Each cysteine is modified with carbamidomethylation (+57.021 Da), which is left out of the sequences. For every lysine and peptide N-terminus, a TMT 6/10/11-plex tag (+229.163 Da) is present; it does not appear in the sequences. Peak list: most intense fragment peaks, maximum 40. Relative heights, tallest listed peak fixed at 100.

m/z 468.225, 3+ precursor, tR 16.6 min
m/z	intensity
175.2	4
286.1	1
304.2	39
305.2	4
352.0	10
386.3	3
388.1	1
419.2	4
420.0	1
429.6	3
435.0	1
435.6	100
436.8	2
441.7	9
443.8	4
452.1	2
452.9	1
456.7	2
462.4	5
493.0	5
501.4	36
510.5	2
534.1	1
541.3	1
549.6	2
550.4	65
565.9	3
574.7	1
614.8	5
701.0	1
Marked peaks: 175.2 [y1 +R], 304.2 [y2 +E], 419.2 [y3 +D], 352.0 [b2 2+ +KD], 493.0 [b4 2+ +S(ph)D], 550.4 [b5 2+ +D], 614.8 [b6 2+ +E], 386.3 [b3-H3PO4 2+], 443.8 [b4-H3PO4 2+], 501.4 [b5-H3PO4 2+], 565.9 [b6-H3PO4 2+], 435.6 [precursor-H3PO4 3+], 462.4 [precursor-H2O 3+]
Candidate: KDS(ph)DDER, probability 0.99
Mods: phosphorylation on S3
Chemical formula: C48[13C]8H94N13[15N]2O24P
Matched intensity: 89%
Backbone bonds with an ion: 4 of 6
Source protein: GTPase-activating protein and VPS9 domain-containing protein 1 (Gapvd1, Q6PAR5)
Position in protein: 962-968
Organism: Mus musculus

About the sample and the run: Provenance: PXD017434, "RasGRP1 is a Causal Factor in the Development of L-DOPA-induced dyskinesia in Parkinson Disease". The sample was prepared from Mus musculus. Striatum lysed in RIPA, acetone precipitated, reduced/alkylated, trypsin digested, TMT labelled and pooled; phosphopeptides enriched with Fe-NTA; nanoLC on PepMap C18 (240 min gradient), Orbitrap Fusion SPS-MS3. Experimental condition: material: striatum; treatment: L-DOPA; extract: phosphopeptide enrichment (Fe-NTA). Enzymatic digestion was performed using trypsin. Measured on Orbitrap Fusion (CID). Fragment m/z values are accurate only to about 0.5.